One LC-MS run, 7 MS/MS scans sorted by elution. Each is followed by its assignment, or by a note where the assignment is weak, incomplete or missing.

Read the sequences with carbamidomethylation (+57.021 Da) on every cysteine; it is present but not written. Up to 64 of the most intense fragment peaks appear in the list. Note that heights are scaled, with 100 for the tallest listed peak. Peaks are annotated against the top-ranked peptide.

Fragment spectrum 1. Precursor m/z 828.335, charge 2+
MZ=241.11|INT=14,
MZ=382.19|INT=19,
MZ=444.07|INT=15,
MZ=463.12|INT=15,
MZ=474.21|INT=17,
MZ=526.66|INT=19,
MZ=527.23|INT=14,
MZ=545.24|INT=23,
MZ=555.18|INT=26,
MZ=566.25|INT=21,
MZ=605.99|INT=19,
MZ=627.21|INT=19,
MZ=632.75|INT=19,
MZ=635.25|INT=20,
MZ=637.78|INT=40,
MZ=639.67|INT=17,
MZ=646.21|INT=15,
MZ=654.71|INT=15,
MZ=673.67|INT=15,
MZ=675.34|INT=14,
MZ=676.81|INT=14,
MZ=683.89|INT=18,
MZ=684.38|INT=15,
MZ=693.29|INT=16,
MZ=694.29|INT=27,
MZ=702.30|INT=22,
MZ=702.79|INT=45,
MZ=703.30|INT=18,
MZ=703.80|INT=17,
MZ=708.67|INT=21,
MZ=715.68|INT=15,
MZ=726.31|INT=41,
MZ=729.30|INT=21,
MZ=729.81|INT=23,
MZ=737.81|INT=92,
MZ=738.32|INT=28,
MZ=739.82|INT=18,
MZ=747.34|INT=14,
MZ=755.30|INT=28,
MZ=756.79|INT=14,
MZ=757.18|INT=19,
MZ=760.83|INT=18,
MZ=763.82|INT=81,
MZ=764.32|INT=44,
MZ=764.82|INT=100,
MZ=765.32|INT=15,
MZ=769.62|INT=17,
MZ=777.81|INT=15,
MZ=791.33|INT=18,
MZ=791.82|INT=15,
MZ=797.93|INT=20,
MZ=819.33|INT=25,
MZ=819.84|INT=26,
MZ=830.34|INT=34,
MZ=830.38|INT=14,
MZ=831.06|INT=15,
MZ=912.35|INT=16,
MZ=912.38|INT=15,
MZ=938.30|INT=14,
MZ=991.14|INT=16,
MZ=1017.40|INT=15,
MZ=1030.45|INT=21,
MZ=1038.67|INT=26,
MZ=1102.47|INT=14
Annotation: y3 (382.19), y6 (726.31), y13++ (763.82), b9 (1017.40), b11++ (637.78), b13++ (737.81), b2-H2O (241.11), b8-H2O (912.35), a6 or b12++ (702.30), precursor-H2O++ (819.33)
Candidate: EEGEERAESEQEAY - 99%

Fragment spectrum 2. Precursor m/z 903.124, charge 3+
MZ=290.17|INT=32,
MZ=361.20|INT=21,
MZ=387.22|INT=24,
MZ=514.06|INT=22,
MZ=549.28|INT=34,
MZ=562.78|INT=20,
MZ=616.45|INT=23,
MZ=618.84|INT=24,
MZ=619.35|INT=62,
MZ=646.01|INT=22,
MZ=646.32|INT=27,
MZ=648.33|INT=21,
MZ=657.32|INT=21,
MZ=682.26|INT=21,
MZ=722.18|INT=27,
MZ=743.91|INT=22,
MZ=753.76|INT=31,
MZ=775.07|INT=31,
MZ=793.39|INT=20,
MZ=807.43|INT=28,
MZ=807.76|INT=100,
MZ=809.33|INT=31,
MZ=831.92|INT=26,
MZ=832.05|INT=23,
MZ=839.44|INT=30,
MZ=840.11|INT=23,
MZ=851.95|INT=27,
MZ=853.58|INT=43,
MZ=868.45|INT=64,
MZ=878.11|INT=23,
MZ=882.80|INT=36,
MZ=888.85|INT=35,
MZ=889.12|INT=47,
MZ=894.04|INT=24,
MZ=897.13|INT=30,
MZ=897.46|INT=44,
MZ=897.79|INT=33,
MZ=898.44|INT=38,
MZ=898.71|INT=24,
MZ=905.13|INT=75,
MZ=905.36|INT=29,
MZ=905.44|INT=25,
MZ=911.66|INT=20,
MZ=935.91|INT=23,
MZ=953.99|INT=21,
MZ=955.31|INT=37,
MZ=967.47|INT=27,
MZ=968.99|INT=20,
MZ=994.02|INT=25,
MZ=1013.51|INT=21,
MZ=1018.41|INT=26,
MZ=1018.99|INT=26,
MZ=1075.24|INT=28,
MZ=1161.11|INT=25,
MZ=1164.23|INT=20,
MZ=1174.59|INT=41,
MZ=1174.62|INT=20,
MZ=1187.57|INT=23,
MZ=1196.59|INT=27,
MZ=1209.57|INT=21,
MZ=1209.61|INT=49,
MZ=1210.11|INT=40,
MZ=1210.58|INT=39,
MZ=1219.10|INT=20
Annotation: y3 (290.17), y4 (361.20), y6 (549.28), y7 (646.32), y15++ (793.39), y20++ (1075.24), y22++ (1161.11), y23++ (1219.10), b4 (387.22), b12++ (618.84), b18++ (967.47), b22++ (1174.59), b23++ (1209.61), b24+++ (839.44), b17-H2O++ (894.04), b25+++ or a9 (868.45), precursor-H2O+++ (897.46)
Candidate: TGLDATHAERAIPVSREEKPTSAPSS - 90%

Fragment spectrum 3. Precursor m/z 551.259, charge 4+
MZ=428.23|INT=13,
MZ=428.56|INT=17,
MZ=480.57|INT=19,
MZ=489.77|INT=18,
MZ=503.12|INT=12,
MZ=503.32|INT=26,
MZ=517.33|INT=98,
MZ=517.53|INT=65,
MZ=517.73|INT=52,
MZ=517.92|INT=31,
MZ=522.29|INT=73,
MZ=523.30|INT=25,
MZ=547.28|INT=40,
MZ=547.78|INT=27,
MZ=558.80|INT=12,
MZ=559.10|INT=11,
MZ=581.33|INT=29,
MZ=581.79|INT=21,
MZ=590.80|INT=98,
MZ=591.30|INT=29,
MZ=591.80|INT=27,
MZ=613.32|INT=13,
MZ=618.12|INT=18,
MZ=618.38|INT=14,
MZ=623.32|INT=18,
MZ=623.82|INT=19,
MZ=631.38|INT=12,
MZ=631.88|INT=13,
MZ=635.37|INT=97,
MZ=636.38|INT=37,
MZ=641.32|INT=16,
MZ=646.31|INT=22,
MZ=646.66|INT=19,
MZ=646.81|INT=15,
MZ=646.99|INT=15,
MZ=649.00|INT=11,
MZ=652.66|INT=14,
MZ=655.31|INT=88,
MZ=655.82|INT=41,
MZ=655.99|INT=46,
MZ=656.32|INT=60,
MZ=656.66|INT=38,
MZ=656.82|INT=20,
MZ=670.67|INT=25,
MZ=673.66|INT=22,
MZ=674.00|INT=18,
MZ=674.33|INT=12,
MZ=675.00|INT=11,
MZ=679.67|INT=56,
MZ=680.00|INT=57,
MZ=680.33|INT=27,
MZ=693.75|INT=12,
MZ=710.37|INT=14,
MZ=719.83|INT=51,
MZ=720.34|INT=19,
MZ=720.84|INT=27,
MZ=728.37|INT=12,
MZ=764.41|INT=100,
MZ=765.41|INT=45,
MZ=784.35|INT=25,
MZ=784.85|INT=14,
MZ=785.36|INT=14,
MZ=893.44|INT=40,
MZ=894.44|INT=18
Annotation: y4 (522.29), y5 (635.37), y6 (764.41), y7 (893.44), b4 (503.32), b10++ (590.80), b11++ (655.31), b12++ (719.83), b13++ (784.35), y4 isotope (523.30), y5 isotope (636.38), y6 isotope (765.41), y7 isotope (894.44)
Candidate: M(+15.99)ARKMKDTDSEEEIREAF - 65%; or MARKM(+15.99)KDTDSEEEIREAF - 35%
Same sequence; the site is what is uncertain.

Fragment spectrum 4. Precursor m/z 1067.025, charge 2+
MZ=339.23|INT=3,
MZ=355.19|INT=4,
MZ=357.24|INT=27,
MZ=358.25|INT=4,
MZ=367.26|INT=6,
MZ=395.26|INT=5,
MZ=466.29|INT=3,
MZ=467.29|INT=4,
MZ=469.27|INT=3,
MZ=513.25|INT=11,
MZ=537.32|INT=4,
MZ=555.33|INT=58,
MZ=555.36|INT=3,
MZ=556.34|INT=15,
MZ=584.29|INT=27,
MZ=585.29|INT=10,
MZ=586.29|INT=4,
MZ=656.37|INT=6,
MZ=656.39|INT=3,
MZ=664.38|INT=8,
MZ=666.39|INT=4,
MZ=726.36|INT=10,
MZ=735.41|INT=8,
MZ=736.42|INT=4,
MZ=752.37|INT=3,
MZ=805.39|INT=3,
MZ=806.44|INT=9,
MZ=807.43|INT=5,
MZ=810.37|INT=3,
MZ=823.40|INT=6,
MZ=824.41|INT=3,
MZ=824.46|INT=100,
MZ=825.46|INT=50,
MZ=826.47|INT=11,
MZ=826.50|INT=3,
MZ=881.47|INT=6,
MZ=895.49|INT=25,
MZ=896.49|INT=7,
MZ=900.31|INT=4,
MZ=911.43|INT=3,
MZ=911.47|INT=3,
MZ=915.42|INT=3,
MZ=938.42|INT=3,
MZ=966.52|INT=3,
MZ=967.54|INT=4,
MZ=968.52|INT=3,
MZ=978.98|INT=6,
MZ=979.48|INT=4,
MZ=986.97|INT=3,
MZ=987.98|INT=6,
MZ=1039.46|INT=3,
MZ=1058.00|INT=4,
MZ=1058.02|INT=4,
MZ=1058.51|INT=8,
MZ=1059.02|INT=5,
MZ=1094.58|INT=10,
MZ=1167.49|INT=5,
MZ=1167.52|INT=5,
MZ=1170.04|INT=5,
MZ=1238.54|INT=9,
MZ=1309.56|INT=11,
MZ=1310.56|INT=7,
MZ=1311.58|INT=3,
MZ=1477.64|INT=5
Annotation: y4 (357.24), y6 (555.33), y7 (656.37), y9 (824.46), y10 (895.49), y11 (966.52), y13 (1094.58), b6 (513.25), b7 (584.29), b9 (752.37), b10 (823.40), b12 (1039.46), b14 (1167.49), b15 (1238.54), b16 (1309.56), b18 (1477.64), y4-H2O (339.23), y6-H2O (537.32), y9-H2O (806.44), b10-H2O (805.39), precursor-H2O++ (1058.00), y4 isotope (358.25), b7 isotope (585.29), y9 isotope (825.46), y10 isotope (896.49), b16 isotope (1310.56)
Candidate: AASPGEAPAASEGAAAPATPTPVAA - 90%

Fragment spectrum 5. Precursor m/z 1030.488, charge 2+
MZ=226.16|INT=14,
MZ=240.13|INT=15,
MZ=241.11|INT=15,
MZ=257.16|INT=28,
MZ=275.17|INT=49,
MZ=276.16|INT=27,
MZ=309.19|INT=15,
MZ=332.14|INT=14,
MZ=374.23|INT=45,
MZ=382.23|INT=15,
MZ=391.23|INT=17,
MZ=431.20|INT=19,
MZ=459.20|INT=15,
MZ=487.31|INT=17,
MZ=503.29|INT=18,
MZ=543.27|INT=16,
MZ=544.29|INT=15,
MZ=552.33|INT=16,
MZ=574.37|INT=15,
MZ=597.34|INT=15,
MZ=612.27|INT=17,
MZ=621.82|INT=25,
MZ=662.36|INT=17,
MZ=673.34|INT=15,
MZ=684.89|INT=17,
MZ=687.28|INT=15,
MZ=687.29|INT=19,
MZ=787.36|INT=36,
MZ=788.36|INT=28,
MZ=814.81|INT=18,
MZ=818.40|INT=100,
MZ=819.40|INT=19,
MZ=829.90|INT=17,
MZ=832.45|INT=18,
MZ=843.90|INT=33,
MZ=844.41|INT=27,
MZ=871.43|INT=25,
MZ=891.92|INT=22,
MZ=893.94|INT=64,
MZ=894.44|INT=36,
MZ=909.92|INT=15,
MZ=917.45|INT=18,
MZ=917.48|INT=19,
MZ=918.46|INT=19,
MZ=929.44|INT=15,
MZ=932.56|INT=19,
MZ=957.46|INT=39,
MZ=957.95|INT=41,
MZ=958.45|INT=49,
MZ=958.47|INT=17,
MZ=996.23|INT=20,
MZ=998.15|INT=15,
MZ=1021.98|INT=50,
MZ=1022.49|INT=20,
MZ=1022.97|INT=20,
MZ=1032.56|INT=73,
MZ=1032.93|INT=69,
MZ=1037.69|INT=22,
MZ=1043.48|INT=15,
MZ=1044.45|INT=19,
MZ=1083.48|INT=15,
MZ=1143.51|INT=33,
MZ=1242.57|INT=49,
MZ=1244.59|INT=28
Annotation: y2 (275.17), y3 (374.23), y4 (487.31), y7 (818.40), y8 (917.48), y16++ (909.92), b8 (929.44), b9 (1044.45), b10 (1143.51), b11 (1242.57), b11++ (621.82), b14++ (787.36), b15++ (843.90), b17++ (957.46), y2-H2O (257.16), b4-H2O (382.23), precursor-H2O++ (1021.98), y7 isotope (819.40)
Candidate: LQGTREEDDVVSEDLVQQ - 99%

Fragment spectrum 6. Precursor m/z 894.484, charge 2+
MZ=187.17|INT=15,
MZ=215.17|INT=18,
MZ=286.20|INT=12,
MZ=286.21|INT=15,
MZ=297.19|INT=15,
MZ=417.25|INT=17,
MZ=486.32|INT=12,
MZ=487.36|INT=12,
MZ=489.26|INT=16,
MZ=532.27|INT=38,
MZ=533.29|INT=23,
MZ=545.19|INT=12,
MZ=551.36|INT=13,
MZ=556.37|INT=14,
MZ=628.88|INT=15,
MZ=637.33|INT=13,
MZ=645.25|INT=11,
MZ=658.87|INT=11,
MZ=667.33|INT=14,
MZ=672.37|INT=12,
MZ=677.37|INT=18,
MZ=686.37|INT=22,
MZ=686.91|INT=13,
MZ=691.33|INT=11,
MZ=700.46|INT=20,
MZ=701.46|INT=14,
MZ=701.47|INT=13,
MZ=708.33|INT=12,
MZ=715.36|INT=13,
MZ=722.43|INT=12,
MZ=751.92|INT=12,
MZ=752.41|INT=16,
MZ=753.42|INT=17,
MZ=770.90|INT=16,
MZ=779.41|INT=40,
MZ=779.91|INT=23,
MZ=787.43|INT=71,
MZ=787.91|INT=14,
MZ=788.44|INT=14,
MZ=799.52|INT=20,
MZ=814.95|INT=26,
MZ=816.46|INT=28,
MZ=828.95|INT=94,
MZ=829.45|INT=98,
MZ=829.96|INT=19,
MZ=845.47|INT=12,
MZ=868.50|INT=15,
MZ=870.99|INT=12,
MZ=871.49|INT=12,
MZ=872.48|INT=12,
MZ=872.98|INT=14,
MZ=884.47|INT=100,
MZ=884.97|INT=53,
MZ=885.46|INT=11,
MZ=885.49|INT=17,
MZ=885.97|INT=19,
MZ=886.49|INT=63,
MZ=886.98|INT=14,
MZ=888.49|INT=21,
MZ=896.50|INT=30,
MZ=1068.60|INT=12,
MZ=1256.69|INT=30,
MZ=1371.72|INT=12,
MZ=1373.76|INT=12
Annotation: y4 (487.36), y6 (700.46), y7 (799.52), y12 (1256.69), y12++ (628.88), y13 (1371.72), y13++ (686.37), y14++ (751.92), y15++ (787.43), b2 (215.17), b3 (286.21), b4 (417.25), b5 (532.27), b15++ (779.41), b16++ (828.95), b7-H2O (672.37), a2 (187.17)
Candidate: TIAMDGTEGLVRGQKVL - 99%

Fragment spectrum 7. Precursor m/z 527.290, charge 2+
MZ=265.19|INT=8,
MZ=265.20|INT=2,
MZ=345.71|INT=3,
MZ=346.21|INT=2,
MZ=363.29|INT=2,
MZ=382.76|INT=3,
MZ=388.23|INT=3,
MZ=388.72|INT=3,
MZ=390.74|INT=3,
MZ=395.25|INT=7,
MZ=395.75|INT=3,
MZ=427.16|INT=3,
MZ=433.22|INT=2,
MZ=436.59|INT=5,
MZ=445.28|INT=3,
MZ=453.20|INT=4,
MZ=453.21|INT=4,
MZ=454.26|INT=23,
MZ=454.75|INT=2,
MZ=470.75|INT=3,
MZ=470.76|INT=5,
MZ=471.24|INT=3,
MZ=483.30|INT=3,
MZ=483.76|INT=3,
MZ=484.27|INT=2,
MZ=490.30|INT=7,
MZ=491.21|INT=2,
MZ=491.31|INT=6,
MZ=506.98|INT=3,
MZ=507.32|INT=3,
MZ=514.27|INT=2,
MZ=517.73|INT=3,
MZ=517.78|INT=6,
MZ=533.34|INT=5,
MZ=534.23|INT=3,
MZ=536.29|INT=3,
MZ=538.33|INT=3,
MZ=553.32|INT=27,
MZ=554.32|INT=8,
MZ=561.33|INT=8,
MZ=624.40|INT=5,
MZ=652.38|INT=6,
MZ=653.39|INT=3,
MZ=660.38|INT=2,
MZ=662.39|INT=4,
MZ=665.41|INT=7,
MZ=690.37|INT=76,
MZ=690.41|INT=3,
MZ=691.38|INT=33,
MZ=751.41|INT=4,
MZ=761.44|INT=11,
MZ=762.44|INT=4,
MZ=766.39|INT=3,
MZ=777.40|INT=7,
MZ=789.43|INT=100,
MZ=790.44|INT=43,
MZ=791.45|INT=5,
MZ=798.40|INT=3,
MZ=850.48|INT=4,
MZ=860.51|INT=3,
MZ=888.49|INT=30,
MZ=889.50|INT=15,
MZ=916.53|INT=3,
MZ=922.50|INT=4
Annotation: y2 (265.19), y9 (916.53), b7 (690.37), b8 (789.43), a4 (363.29), a8 (761.44), b8 isotope (790.44)
Candidate: HPGVAEVVFV - 60%

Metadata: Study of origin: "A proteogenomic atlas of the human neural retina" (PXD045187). Organism: Homo sapiens. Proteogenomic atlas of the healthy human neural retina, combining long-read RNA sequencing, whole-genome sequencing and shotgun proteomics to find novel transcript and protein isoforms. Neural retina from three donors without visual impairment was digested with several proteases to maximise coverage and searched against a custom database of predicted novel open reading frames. Experimental condition: material: neural retina; clinical group: healthy (no visual impairment). Proteins were subjected to digestion with chymotrypsin. Analysis was carried out on timsTOF Pro 2. The fragment scans are low resolution (about ±0.5 m/z).